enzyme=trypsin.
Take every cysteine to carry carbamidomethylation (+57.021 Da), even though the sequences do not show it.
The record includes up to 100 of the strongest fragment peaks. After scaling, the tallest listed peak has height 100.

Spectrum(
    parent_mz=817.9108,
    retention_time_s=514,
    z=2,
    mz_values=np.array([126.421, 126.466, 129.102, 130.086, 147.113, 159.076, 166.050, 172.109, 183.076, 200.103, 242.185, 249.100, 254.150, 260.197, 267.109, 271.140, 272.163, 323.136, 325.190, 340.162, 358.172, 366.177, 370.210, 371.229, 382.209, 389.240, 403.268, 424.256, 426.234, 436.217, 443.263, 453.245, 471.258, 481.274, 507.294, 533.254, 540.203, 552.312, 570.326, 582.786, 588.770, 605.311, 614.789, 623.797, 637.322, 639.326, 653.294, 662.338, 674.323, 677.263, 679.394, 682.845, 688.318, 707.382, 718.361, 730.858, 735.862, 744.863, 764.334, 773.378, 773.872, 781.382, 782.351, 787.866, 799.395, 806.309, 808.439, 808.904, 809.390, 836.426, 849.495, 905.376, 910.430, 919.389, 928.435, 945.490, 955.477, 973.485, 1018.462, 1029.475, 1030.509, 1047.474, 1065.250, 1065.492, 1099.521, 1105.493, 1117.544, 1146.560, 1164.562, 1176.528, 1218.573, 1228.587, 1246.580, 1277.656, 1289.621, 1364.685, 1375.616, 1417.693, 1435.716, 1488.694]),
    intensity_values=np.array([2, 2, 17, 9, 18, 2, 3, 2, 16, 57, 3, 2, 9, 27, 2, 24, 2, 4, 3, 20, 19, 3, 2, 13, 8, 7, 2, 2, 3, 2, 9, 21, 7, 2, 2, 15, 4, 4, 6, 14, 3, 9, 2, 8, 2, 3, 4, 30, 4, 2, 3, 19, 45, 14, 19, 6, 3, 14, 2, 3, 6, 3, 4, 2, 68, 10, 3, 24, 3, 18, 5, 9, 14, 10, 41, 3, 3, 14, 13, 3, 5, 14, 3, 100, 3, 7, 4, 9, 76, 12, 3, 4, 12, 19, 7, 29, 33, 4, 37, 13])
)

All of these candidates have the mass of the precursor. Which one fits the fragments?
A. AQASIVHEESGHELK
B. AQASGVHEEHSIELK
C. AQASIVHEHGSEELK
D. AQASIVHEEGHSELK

AQASIVHEHGSEELK, listed as C. A count of matched b and y ions gives 28 for A, 18 for B, 33 for C and 28 for D.

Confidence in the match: confident, 99%
Assignments: 1065.492 (y9), 1164.562 (y10), 799.395 (y7), 200.103 (b2), 688.318 (b13^2), 928.435 (y8), 1435.716 (y13), 1375.616 (b13), 662.338 (y6), 1364.685 (y12), 260.197 (y2), 271.140 (b3), 808.904 (parent-18^2), 453.245 (b5-18), 340.162 (b4-18), 358.172 (b4), 718.361 (y13^2), 1277.656 (y11), 682.845 (y12^2), 836.426 (b8), 147.113 (y1), 129.102 (y1-18), 183.076 (b2-17), 533.254 (y9^2), 707.382 (b7), 744.863 (b14^2), 910.430 (y8-18), 973.485 (b9), 1047.474 (y9-18), 582.786 (y10^2), 371.229 (y3-18), 1488.694 (b14), 1246.580 (b12), 1146.560 (y10-18), 605.311 (y5), 254.150 (internal-ASI-18), 443.263 (a5), 130.086 (y1-17), 623.797 (b12^2), 389.240 (y3), 471.258 (b5), 570.326 (b6), 773.872 (y14-17^2), 1030.509 (b10), 1117.544 (b11), 674.323 (y12-17^2), 1417.693 (y13-18), 552.312 (b6-18), 242.185 (y2-18), 955.477 (b9-18), 639.326 (y11^2), 1099.521 (b11-18), 945.490 (a9), 781.382 (y7-18), 773.378 (y14-18^2), 809.390 (parent-17^2), 366.177 (internal-VHE), 172.109 (a2), 159.076 (internal-AS), 614.789 (b12-18^2), 267.109 (internal-HE), 272.163 (internal-ASI), 249.100 (internal-HE-18)